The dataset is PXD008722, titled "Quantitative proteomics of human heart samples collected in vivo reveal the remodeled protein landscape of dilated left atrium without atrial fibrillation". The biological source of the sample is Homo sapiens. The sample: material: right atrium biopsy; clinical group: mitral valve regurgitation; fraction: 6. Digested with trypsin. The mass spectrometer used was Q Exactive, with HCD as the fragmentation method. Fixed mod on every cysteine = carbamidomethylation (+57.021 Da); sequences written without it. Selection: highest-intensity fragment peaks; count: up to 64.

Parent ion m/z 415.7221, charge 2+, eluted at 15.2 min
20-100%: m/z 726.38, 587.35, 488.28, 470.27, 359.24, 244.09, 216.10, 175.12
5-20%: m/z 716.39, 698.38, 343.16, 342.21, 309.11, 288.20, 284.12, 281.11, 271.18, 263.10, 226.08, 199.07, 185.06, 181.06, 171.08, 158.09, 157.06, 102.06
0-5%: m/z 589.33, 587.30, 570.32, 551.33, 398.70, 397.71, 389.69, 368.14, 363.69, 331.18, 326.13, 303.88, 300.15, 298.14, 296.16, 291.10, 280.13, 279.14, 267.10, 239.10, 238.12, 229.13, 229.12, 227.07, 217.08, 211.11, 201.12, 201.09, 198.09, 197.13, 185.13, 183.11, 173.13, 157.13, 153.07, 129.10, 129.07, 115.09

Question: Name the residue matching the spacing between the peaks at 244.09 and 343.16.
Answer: The difference is 99.07, which corresponds to valine (V), residue mass 99.07.

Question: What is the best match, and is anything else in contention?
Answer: NEVEALR
Probability: 99%

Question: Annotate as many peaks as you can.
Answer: 102.06 E immonium; 157.13 int AL-28; 158.09 y1-17; 175.12 y1; 185.13 int AL; 201.09 int EA; 201.12 int EV-28; 211.11 int EV-18; 216.10 a2; 226.08 b2-18; 227.07 b2-17; 229.12 int EV; 244.09 b2; 271.18 y2-17; 288.20 y2; 300.15 int VEA; 326.13 b3-17; 342.21 y3-17; 343.16 b3; 359.24 y3; 470.27 y4-18; 488.28 y4; 570.32 y5-17; 587.35 y5; 698.38 y6-18; 716.39 y6

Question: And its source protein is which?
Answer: Rab GTPase-activating protein 1-like (RABGAP1L, Q5R372), residues 147 to 153.

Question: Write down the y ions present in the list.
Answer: y1, y2, y3, y4, y5 and y6.

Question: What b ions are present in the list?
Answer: b2 and b3.